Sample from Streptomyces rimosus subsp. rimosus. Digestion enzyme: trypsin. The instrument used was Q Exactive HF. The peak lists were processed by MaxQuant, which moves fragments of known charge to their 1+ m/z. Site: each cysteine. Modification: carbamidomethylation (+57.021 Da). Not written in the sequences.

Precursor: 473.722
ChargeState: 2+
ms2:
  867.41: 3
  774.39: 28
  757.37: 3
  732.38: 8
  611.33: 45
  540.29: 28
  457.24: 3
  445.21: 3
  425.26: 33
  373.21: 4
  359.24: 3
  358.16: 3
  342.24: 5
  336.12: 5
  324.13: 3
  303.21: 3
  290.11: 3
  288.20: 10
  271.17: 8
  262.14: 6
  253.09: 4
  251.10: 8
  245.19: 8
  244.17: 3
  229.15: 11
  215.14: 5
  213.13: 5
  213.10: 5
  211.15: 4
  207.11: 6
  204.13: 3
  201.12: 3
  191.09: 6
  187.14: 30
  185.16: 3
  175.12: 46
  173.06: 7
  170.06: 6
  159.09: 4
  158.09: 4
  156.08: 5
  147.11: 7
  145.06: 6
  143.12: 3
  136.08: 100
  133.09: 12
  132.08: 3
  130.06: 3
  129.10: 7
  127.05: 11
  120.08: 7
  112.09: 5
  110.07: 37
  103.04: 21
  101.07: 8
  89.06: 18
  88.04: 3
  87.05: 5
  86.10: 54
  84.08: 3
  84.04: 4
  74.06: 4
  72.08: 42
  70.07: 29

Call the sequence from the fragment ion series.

At charge 2+, a precursor m/z of 473.722 gives a neutral mass of 945.429 Da.

y series from the C-terminal end, starting value H2O + H+ (19.018):
y1 175.12: +156.10 = R
y2 288.20: +113.08 = L/I
y3 425.26: +137.06 = H
y4 540.29: +115.03 = D
y5 611.33: +71.04 = A
y6 774.39: +163.06 = Y
Going from the last y ion to the whole peptide (MH+): 172.05 = perhaps D + G (order unknown)

Reading from the N-terminal end, the b series starts at a proton (1.007):
b2 173.06: +172.05 = perhaps D + G (order unknown)
b3 336.12: +163.06 = Y

What the steps support is [gap 172.05]YADHLR; they leave the rest open. Mass does not tell L from I, so L stands for either.

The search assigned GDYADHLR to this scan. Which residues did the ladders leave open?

GD accounts for the 172.05 gap (calc. 172.048).
The whole peptide comes to 945.430 Da, against 945.429 measured.

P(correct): 99%
Annotation: imm(Y) at 136.08 | imm(L/I) at 86.10 | y1 at 175.12 | y5 at 611.33 | imm(H) at 110.07 | y3 at 425.26 | y4 at 540.29 | y6 at 774.39 | y2 at 288.20 | b2 at 173.06 | a2 at 145.06 | b3 at 336.12 | imm(R-NH3) at 112.09 | y1-NH3 at 158.09 | int DH at 253.09 | y6-NH3 at 757.37 | imm(D) at 88.04 | y7(2+) at 445.21 | int ADH at 324.13